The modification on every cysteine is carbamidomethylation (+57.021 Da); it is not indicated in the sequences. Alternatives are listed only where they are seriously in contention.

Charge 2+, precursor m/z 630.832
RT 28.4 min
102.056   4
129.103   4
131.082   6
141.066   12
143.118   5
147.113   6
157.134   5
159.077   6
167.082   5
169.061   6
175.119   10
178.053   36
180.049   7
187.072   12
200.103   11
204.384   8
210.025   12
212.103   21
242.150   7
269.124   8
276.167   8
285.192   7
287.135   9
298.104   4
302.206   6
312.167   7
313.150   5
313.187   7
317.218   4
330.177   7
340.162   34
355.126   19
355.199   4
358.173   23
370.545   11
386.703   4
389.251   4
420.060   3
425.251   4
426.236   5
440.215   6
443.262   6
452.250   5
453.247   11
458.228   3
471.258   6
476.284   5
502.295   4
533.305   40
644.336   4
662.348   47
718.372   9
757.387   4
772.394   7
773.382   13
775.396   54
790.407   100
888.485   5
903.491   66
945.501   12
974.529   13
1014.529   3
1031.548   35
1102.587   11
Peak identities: Imm-E (102.056); a2 (131.082); b2-H2O (141.066); b2 (159.077); int. EG-H2O (169.061); y1 (175.119); int. EG (187.072); int. AGA (200.103); b3-H2O (212.103); int. IQ (242.150); b4-H2O (269.124); y2 (276.167); b4 (287.135); int. AIQ (313.187); a5 (330.177); b5-H2O (340.162); b5 (358.173); y7-H2O++ (386.703); y3 (389.251); a6 (443.262); y8++ (452.250); b6-H2O (453.247); b6 (471.258); y4 (476.284); y5 (533.305); y6-H2O (644.336); y6 (662.348); y7-H2O (772.394); y7-NH3 (773.382); y7 (790.407); y8 (903.491); y9 (974.529); y10-NH3 (1014.529); y10 (1031.548); y11 (1102.587)
Best match: GTAGAIQEGSITR (prob. 99%)
Chemical formula: C51H89N17O20
Monoisotopic mass: 1259.6470 Da
Intensity explained: 68%
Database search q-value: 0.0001
Organism: Homo sapiens
Measured neutral mass: 1259.649 Da
Residues whose order the peaks leave open: G1-T2

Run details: Organism(s): Homo sapiens. Sample details: strain: NB4; material: cells; extract: neutravidin pulldown of biotinylated proteins; method: BioID, label-free DDA, Q Exactive HF-X. Proteolysis was carried out with trypsin. Ions fragmented via HCD.